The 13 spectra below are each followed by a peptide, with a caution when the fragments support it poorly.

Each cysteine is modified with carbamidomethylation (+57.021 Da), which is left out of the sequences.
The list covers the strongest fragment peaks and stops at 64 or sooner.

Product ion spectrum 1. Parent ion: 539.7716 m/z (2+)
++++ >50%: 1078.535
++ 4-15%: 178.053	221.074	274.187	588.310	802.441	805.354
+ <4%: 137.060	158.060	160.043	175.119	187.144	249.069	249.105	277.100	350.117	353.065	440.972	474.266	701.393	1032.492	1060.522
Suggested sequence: no reliable match
Observed mass: 1077.529 Da

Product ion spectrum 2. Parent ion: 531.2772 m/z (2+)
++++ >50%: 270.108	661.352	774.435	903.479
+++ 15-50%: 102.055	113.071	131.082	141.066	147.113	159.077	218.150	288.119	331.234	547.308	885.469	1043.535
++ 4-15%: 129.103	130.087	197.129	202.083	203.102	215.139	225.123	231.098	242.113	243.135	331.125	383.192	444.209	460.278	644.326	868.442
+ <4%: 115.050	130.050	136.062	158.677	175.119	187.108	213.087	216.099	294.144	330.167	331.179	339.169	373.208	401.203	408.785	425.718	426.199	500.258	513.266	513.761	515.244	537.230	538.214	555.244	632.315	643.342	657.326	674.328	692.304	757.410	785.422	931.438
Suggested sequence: GTELNSELAK (0.99)
Calculated mass: 1060.5401 Da; Bond coverage: 8 of 9; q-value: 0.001; Observed mass: 1060.540 Da; Cleavage: one end was not made by the enzyme
Annotated peaks:
- y6, 661.35
- y7, 774.44
- y8, 903.48
- b3-H2O, 270.11
- b2-H2O, 141.07
- b2, 159.08
- y5, 547.31
- a2, 131.08
- E immonium, 102.06
- y1, 147.11
- b3, 288.12
- y2, 218.15
- y8-H2O, 885.47
- y3, 331.23
- y1-H2O, 129.10
- y6-NH3, 644.33
- internal-EL-CO, 215.14
- internal-TE, 231.10
- y1-NH3, 130.09
- y4, 460.28
- internal-NSE, 331.13
- internal-TE-CO, 203.10
- internal-EL-H2O, 225.12
- internal-ELNS, 444.21
- b4-H2O, 383.19
- internal-NS, 202.08
- internal-EL, 243.14
- b4, 401.20
- b5, 515.24
- y7-NH3, 757.41
- y6++, 331.18
- y6-H2O, 643.34
- a4, 373.21
- internal-TE-H2O, 213.09
- internal-SEL, 330.17

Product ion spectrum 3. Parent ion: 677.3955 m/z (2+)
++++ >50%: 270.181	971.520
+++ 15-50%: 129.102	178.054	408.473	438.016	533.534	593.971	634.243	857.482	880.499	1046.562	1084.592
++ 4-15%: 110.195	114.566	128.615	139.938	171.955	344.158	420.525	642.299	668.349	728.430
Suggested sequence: LGVINEQAAVLAR (0.90)
Calculated mass: 1352.7776 Da; Bond coverage: 4 of 12; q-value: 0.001; Observed mass: 1352.776 Da; Cleavage: one end was not made by the enzyme
Annotated peaks:
- y9, 971.52
- b3, 270.18
- y8, 857.48
- y10, 1084.59
- y7, 728.43

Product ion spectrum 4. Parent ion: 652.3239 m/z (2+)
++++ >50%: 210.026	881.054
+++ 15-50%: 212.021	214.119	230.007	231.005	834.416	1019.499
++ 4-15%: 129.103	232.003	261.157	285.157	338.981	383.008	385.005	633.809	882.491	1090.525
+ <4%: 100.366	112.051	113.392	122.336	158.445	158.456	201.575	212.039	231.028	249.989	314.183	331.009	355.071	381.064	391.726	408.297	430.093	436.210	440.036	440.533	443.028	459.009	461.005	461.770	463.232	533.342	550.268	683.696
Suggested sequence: GGVAGQGVQSAMNK (0.90)
Calculated mass: 1302.6350 Da; Bond coverage: 6 of 13; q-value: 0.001; Observed mass: 1302.633 Da; Cleavage: one end was not made by the enzyme
Annotated peaks:
- y10, 1019.50
- y8, 834.42
- b3, 214.12
- y11, 1090.53
- y2, 261.16
- y1-H2O, 129.10
- b4, 285.16
- y4, 463.23
- y5, 550.27

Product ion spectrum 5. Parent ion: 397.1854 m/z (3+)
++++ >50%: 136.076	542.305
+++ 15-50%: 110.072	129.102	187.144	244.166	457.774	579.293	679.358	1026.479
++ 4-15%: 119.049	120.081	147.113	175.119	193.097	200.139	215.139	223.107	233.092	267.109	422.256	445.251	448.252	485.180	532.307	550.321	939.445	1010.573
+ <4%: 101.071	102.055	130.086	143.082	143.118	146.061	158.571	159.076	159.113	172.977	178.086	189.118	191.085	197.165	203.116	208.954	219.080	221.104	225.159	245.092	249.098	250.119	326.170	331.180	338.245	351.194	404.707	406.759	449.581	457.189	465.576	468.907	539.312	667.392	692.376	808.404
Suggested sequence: YSMEHPGAAAR (0.99)
Calculated mass: 1188.5346 Da; Bond coverage: 7 of 10; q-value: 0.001; Observed mass: 1188.534 Da; Cleavage: one end was not made by the enzyme
Annotated peaks:
- Y immonium, 136.08
- y6, 542.31
- y10, 1026.48
- H immonium, 110.07
- y7, 679.36
- y5, 445.25
- y1, 175.12
- internal-EH, 267.11
- a2, 223.11
- y9, 939.45
- internal-SMEH, 485.18
- b2-H2O, 233.09
- internal-EH-H2O, 249.10
- internal-SM, 219.08
- y8, 808.40
- E immonium, 102.06
- internal-SM-CO, 191.09
- y8++, 404.71
- internal-AA, 143.08

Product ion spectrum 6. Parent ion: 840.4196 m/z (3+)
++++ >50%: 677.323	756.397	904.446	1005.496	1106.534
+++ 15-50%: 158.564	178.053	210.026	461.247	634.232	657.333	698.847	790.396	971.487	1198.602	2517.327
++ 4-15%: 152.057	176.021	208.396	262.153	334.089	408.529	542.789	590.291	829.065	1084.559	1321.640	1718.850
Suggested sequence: NRLDSAVTNLNNTTTNLSEAQSR (0.99)
Calculated mass: 2518.2372 Da; Bond coverage: 13 of 22; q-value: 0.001; Observed mass: 2518.237 Da; Cleavage: one end was not made by the enzyme
Annotated peaks:
- y6, 677.32
- b7, 756.40
- y9, 1005.50
- y10, 1106.53
- y8, 904.45
- b6, 657.33
- y7, 790.40
- b13-NH3++, 698.85
- y4, 461.25
- b9, 971.49
- b11, 1198.60
- b10, 1084.56
- y5, 590.29
- y12, 1321.64
- y2, 262.15
- b10++, 542.79

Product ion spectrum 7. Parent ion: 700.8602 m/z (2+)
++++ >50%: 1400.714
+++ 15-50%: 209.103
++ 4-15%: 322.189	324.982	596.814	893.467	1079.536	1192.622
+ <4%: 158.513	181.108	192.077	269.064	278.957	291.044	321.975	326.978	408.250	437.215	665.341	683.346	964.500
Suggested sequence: AHIDAGKTTTTER (0.90)
Calculated mass: 1399.7056 Da; Bond coverage: 5 of 12; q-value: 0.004; Observed mass: 1399.706 Da; Cleavage: one end was not made by the enzyme
Annotated peaks:
- precursor, 1400.71
- b2, 209.10
- y11, 1192.62
- y10, 1079.54
- y8, 893.47
- b3, 322.19
- y11++, 596.81
- y9, 964.50
- b4, 437.22
- y12++, 665.34
- a2, 181.11

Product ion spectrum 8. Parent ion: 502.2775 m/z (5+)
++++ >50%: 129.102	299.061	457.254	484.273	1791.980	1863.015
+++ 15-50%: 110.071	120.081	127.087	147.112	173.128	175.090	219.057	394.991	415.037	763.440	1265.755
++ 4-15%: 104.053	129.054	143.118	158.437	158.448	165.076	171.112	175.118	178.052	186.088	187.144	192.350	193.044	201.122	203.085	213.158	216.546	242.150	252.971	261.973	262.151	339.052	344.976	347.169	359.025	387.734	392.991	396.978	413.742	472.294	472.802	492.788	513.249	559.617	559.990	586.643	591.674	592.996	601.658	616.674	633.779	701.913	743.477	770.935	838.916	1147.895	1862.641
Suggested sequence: AMVAGTLANFQHPTLKHNLTTLK with an M+1 precursor (0.90)
Calculated mass: 2505.3526 Da; Bond coverage: 8 of 22; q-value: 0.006; Observed mass: 2506.351 Da (M+1 peak)
Annotated peaks:
- y16, 1863.02
- y15, 1791.98
- y1-H2O, 129.10
- F immonium, 120.08
- y11, 1265.76
- a2, 175.09
- H immonium, 110.07
- y1, 147.11
- b2, 203.09
- b6-H2O, 513.25
- y12++, 701.91
- y7++, 413.74
- M immonium, 104.05
- y14+++, 559.99

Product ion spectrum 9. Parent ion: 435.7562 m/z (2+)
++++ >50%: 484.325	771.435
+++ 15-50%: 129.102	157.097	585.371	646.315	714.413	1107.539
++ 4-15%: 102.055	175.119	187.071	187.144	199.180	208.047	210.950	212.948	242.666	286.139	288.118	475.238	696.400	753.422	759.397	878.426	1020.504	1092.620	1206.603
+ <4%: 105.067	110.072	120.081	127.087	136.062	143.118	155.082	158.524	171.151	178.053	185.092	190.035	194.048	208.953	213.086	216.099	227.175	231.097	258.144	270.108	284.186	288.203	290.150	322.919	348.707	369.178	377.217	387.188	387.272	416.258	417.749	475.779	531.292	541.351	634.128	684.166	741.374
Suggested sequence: VGETPVIR (0.99)
Calculated mass: 869.4971 Da; Bond coverage: 7 of 7; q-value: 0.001; Observed mass: 869.498 Da; Cleavage: one end was not made by the enzyme
Annotated peaks:
- y7, 771.44
- y4, 484.33
- y5, 585.37
- y6, 714.41
- b2, 157.10
- a2, 129.10
- y1, 175.12
- y7-H2O, 753.42
- b3, 286.14
- y4++, 242.67
- internal-GET, 288.12
- E immonium, 102.06
- internal-GE, 187.07
- a3, 258.14
- internal-ET-H2O, 213.09
- internal-GET-H2O, 270.11
- y3, 387.27
- y7-H2O++, 377.22
- b4, 387.19
- b4-H2O, 369.18
- y2, 288.20
- y5-H2O++, 284.19
- internal-ET, 231.10
- y6-H2O++, 348.71

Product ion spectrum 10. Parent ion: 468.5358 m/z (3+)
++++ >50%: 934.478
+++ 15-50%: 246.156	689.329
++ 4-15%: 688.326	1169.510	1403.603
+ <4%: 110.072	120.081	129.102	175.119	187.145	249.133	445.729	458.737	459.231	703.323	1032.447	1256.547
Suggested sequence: FSHGDYAEHGQR (0.85)
Calculated mass: 1402.6014 Da; Bond coverage: 5 of 11; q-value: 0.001; Observed mass: 1402.586 Da; Cleavage: one end was not made by the enzyme
Annotated peaks:
- y10, 1169.51
- precursor, 1403.60
- y1, 175.12
- H immonium, 110.07
- F immonium, 120.08
- y9, 1032.45
- y11, 1256.55
- y4++, 249.13

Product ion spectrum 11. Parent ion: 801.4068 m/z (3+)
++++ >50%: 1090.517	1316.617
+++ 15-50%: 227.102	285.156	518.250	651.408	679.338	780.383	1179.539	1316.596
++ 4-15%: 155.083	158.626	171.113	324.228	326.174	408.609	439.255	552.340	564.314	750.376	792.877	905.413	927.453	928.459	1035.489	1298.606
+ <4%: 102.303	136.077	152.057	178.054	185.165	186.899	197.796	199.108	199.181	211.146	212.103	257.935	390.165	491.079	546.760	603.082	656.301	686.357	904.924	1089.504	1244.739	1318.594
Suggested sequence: IDPIIVAQDGSLSGPGMACTTVAK with an M+1 precursor (0.85)
Calculated mass: 2400.2029 Da; Bond coverage: 9 of 23; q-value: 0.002; Observed mass: 2401.199 Da (M+1 peak)
Annotated peaks:
- y12, 1179.54
- y10++, 518.25
- y6, 679.34
- b6, 651.41
- y10, 1035.49
- b4, 439.26
- b5, 552.34
- y7, 750.38
- internal-PII, 324.23
- b3, 326.17
- internal-GPG, 212.10
- y11++, 546.76

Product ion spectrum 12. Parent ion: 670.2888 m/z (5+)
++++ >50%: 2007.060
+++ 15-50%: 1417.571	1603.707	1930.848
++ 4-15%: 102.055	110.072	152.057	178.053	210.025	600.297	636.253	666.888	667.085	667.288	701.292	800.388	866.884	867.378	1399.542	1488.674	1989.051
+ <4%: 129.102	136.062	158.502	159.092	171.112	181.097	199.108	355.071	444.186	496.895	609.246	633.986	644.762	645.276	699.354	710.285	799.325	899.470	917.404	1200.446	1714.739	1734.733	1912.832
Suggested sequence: M[+15.9949]AE[-18.0106]ENKWTDNAEPTEDSSDYHVTTSQHAR (0.15); else M[+15.9949]AEE[-18.0106]NKWTDNAEPTEDSSDYHVTTSQHAR (0.15)
Too few site-determining ions to place the modification firmly.
Observed mass: 3346.408 Da
Annotated peaks, taking the likeliest candidate:
- y17, 1930.85
- b12, 1417.57
- y14, 1603.71
- y13, 1488.67
- b12-H2O, 1399.54
- precursor-NH3^5, 666.89
- E immonium, 102.06
- y15++, 866.88
- b6, 701.29
- y7, 800.39
- precursor-NH3^5 iso1, 667.09
- b11-NH3++, 636.25
- H immonium, 110.07
- y10++, 600.30
- precursor-NH3^5 iso2, 667.29
- y15-H2O, 1714.74
- y16++, 917.40
- b14-H2O++, 799.33
- b7++, 444.19
- y17-H2O, 1912.83
- b11++, 644.76
- b10-NH3, 1200.45
- y8, 899.47
- internal-PT-CO, 171.11
- b10++, 609.25
- internal-PT, 199.11
- y6, 699.35
- internal-PT-H2O, 181.10
- W immonium, 159.09
- y13+++, 496.90

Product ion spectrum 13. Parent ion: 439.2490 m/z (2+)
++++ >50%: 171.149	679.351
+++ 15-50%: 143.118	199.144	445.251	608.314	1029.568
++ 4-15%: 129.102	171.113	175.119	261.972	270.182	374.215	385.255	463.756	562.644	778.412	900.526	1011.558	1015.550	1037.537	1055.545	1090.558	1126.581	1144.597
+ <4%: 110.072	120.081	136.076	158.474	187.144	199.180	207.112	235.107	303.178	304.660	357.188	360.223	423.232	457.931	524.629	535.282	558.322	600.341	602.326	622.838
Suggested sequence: VVAYAAGAR (0.99)
Calculated mass: 876.4818 Da; Bond coverage: 7 of 8; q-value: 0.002; Observed mass: 876.483 Da; Cleavage: one end was not made by the enzyme
Annotated peaks:
- y7, 679.35
- a2, 171.15
- b2, 199.14
- internal-VA-CO, 143.12
- y6, 608.31
- y5, 445.25
- internal-VA, 171.11
- y4, 374.22
- y8, 778.41
- b3, 270.18
- y1, 175.12
- internal-AY-CO, 207.11
- y3, 303.18
- y6++, 304.66
- internal-AY, 235.11
- Y immonium, 136.08
- y4-NH3, 357.19

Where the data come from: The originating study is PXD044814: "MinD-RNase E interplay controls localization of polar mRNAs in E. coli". Organism(s): Escherichia coli. The peptides result from digestion with trypsin. Spectrometer: Q Exactive Plus. Processing: isotope clusters collapsed and converted to charge 1; other peaks left as measured.